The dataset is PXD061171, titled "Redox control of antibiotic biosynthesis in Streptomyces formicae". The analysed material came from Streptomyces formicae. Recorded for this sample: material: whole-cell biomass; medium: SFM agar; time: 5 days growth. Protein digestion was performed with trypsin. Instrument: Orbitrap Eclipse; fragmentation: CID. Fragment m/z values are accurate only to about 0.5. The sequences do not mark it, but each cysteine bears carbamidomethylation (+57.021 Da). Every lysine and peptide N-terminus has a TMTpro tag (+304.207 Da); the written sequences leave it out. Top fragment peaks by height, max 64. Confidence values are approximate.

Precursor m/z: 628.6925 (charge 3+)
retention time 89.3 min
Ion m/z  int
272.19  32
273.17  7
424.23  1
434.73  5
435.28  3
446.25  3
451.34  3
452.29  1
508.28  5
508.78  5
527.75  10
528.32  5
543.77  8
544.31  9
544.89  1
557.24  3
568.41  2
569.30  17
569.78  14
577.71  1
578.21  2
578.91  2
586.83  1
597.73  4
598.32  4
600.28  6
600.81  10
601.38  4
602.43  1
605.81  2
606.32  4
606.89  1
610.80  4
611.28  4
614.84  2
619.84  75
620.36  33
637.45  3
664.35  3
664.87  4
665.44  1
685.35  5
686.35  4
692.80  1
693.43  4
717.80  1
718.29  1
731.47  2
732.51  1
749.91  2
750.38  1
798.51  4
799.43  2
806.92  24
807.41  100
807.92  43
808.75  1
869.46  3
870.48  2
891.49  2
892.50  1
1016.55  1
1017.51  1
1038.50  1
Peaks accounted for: y2 272.19, b7++ 544.31, y5 557.24, y11-NH3++ 569.30, b8++ 600.81, y6-NH3 611.28, b9-H2O++ 619.84, b10++ 664.35, y7 685.35, b4 731.47, b4 iso1 732.51, y8 798.51, y8 iso1 799.43, b13++ 807.41, y9 869.46
Peptide candidates:
1) ALLEHFALGAGLDPR | near certain, 99%
Formula: C80[13C]7H139N21[15N]2O23 | Calculated mass: 1883.0590 Da | Precursor mass error: -1.8 ppm | Taxon: Streptomyces formicae | Measured neutral mass: 1883.056 Da | Order not shown by the fragments: A1-E4, H5-F6, G9-A10, G11-D13, P14-R15